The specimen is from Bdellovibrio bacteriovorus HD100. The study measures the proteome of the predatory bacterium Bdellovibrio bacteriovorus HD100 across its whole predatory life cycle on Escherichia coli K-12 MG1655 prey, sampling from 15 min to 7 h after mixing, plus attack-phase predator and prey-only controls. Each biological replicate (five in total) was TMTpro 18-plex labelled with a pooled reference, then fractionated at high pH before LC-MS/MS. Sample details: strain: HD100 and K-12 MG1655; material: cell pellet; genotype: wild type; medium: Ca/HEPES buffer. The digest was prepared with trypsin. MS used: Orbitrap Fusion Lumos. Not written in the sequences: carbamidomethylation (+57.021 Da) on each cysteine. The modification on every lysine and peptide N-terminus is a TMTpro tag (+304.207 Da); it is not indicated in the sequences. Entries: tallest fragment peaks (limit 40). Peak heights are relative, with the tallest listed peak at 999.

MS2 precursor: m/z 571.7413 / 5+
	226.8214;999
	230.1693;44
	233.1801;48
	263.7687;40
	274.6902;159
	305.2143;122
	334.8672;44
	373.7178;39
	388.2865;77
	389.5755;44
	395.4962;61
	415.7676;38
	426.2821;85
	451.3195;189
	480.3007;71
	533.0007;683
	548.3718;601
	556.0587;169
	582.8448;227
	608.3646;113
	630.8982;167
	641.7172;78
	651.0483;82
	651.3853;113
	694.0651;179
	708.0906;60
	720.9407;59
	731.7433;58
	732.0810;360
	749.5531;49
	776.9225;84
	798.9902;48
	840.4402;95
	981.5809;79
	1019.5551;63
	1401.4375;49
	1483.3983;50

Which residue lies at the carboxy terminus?
Lysine, K.

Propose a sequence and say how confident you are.
#1 KNPTDKPEQENIPK, 99%

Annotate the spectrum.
[(533.0007, "b6³⁺"), (548.3718, "y2"), (732.0810, "b11³⁺"), (582.8448, "b5²⁺"), (451.3195, "y1"), (694.0651, "b10³⁺"), (274.6902, "y2²⁺"), (305.2143, "intact tag"), (608.3646, "b8³⁺"), (651.3853, "b9³⁺ isotope"), (426.2821, "b2²⁺"), (651.0483, "b9³⁺"), (798.9902, "b6²⁺")]

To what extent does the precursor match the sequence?
Taking 571.7414 as the calculated m/z, the error equals -0.2 ppm.

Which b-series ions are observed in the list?
b2, b5, b6, b8, b9, b10 and b11.

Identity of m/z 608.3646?
Ion: b8³⁺. m/z: 608.3646. Corresponds to the first 8 residues (KNPTDKPE), charge 3+.